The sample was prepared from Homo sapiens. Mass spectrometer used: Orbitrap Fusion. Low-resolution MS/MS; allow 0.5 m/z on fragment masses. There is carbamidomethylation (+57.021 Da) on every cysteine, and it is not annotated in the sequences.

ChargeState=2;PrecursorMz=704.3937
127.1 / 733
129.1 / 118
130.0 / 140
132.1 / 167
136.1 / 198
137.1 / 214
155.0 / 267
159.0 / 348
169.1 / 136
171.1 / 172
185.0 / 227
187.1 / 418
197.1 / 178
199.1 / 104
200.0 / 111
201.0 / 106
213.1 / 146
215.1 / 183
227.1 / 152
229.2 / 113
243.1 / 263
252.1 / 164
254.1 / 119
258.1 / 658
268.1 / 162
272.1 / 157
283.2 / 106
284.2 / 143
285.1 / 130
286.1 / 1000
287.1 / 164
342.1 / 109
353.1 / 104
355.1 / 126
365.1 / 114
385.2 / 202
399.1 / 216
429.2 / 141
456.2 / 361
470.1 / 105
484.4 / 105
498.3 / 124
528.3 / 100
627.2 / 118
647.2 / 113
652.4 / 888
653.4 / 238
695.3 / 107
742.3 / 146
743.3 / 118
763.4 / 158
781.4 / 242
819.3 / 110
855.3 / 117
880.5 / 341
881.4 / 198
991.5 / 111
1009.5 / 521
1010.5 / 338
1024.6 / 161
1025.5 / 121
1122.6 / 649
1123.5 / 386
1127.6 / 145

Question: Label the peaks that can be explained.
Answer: 155.0 is y(1); 456.2 is y(4); 652.4 is y(6); 781.4 is y(7); 880.5 is y(8); 1009.5 is y(9); 1122.6 is y(10); 286.1 is b(2); 528.3 is b(4); 627.2 is b(5); 137.1 is y(1)-18; 763.4 is y(7)-18; 258.1 is a(2); 268.1 is y(2) or b(2)-18; 399.1 is y(3) or b(3); 991.5 is b(9)-18 or y(9)-18; 695.3 is prec-18^2; 159.0 is W immonium; 653.4 is y(6)+i; 881.4 is y(8)+i; 1010.5 is y(9)+i; 1123.5 is y(10)+i

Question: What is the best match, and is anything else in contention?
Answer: VWLEVEPVGMLK[+8.0142] (high)

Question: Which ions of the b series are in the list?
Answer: b2, b4 and b5.

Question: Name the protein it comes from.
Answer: Cell surface glycoprotein MUC18 (MCAM, P43121), residues 252 to 263.

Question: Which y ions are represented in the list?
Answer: y1, y4, y6, y7, y8, y9 and y10.